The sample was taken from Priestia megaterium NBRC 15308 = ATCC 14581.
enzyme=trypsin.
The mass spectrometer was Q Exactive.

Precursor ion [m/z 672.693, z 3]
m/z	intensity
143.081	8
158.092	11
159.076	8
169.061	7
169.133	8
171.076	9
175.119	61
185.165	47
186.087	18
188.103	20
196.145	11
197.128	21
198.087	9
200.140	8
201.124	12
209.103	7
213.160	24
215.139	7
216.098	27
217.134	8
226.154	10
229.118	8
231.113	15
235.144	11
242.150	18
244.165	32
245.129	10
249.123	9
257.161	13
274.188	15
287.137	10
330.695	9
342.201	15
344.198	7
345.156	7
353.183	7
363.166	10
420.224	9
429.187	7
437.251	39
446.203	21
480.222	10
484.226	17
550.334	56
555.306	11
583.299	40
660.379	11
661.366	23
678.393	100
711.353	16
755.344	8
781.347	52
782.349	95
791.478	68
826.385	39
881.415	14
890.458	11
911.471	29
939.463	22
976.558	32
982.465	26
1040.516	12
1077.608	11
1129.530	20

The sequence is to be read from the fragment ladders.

Given a precursor m/z of 672.693 and a charge of 3+, the neutral mass equals 2015.057 Da.

y ions in order from the C-terminus, measured from water plus a proton (19.018):
y1 175.119: +156.101 = R
y2 274.188: +99.069 = V
y3 437.251: +163.063 = Y
y4 550.334: +113.083 = L/I
y5 678.393: +128.059 = Q
y6 791.478: +113.085 = L/I
y8 976.558: +185.080 = a gap that could be A + N, or G + Q
y9 1077.608: +101.050 = T
Gap from the last y ion to MH+: 938.46 = a gap, not read here

b-ion ladder, read starting at the N-terminus, from a single proton (1.007):
b(n) 484.226: +483.219 = a gap, not read here
b(n) 583.299: +99.073 = V
b(n) 711.353: +128.054 = Q
b(n) 826.385: +115.032 = D
b(n) 939.463: +113.078 = L/I
b(n) 1040.516: +101.053 = T

That gives <gap 483.219>VQDLT<gap 185.080>LQLYVR; these steps do not settle the rest. L = Leu or Ile.

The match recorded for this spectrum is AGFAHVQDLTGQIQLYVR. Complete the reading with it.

483.219 Da is AGFAH, whose residues add up to 483.223.
185.080 Da is GQ, whose residues add up to 185.080.
Total: 2015.059 Da calculated, 2015.057 Da from the precursor.

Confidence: almost certain, 99%
Peaks accounted for: 158.092 -> y1-NH3, 159.076 -> int. TG, 175.119 -> y1, 186.087 -> int. GQ, 197.128 -> int. LT-H2O, 201.124 -> int. DL-CO, 209.103 -> int. AH, 215.139 -> int. LT, 229.118 -> int. DL, 242.150 -> int. QI, 257.161 -> y2-NH3, 274.188 -> y2, 287.137 -> int. TGQ, 420.224 -> y3-NH3, 437.251 -> y3, 480.222 -> int. HVQD, 484.226 -> b5, 550.334 -> y4, 555.306 -> a6, 583.299 -> b6, 661.366 -> y5-NH3, 678.393 -> y5, 711.353 -> b7, 791.478 -> y6, 826.385 -> b8, 911.471 -> a9, 939.463 -> b9, 976.558 -> y8, 1040.516 -> b10, 1077.608 -> y9